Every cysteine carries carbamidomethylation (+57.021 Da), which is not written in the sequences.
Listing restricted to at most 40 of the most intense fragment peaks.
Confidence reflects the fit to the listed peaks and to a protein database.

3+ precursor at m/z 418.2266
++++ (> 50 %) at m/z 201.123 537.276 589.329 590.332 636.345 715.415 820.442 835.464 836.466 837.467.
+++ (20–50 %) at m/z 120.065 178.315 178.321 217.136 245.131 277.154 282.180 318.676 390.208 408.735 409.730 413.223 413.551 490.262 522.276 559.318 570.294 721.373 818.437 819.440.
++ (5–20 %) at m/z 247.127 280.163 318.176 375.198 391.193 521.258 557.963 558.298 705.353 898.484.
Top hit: ITDQLHEQLR
Assignment confidence: 0.30
Other candidates: ITDQLHEQIR (0.30); other (0.40)
Measured neutral mass: 1251.658 Da
Ions assigned for the first candidate:
570.29	y9^2

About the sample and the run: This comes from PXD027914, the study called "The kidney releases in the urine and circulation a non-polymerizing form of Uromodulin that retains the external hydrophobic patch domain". Recorded for this sample: organism: Homo sapiens; method: Orbitrap Fusion Lumos, trypsin digest, EThcD. The digest was prepared with trypsin. Precursor fragmentation: EThcD.